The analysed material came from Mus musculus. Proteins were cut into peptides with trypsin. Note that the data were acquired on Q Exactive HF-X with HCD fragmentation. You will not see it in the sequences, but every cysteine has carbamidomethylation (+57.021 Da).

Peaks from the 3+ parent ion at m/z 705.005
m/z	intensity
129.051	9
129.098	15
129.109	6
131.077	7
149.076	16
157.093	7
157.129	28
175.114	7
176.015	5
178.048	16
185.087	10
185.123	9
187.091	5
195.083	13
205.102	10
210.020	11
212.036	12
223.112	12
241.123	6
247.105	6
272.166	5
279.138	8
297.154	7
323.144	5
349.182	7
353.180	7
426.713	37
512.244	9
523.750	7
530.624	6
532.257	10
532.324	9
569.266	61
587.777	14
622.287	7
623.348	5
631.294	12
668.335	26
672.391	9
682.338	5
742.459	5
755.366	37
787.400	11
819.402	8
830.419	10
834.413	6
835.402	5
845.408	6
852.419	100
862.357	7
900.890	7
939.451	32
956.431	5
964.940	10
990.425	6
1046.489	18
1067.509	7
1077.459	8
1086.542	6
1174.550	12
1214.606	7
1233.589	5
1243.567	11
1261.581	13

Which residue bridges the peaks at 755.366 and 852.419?
For a gap of 97.053, the match is proline (P), with residue mass 97.053.

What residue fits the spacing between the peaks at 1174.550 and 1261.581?
The observed gap, 87.031, agrees with the residue mass of serine (S), 87.032.

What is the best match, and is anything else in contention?
ALKDRMDSEQSPSVGYSSR
Est. probability: 0.99

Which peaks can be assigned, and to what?
852.419  y(8)
569.266  y(5)
755.366  y(7)
426.713  y(8)²⁺
939.451  y(9)
668.335  y(6)
1046.489  b(9)
587.777  b(10)²⁺
1261.581  b(11)
1174.550  b(10)
631.294  b(11)²⁺
1243.567  b(11)-H2O
964.940  y(17)²⁺
830.419  b(7)
512.244  y(4)
900.890  y(16)²⁺
622.287  b(11)-H2O²⁺
349.182  y(3)
1067.509  y(10)
523.750  b(9)²⁺
834.413  y(8)-H2O
1233.589  a(11)
956.431  y(17)-NH3²⁺